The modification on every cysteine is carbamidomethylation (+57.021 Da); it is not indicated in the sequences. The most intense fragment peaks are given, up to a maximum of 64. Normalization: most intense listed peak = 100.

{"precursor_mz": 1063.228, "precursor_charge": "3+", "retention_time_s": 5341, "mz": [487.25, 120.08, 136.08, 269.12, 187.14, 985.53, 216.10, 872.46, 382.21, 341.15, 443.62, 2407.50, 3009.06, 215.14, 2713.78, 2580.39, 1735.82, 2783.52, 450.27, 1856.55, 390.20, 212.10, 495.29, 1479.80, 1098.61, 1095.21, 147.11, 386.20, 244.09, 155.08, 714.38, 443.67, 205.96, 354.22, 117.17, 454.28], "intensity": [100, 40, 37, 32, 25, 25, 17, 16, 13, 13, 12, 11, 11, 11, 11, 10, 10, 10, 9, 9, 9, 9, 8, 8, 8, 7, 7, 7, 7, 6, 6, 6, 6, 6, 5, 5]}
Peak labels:
147.11	y1
390.20	y3
487.25	y4
714.38	y6
386.20	y7^2
872.46	y8
985.53	y9
1098.61	y10
1479.80	y14
215.14	b2
187.14	a2
155.08	internal PG
212.10	internal PN
216.10	internal NT
244.09	internal NE
269.12	internal PGN
341.15	internal PNE
382.21	internal PGNL
495.29	internal PGNLL
120.08	imm(F)
136.08	imm(Y)
Likeliest peptide: TINTAIDEIANEIYFPGNLLITGNIPNEK
How sure: 0.90
Modifications: none; Molecular formula: C143H227N35O47; Theoretical neutral mass: 3186.6449 Da; Cleavages seen: 10 of 28; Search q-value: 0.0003; Protein match: DUF342 domain-containing protein (FUT82_06145, A0A0B7GQR1); Position in protein: 458-486

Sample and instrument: Experimental condition: material: cell pellet. The proteins had been digested by trypsin. The mass spectrometer was Q Exactive.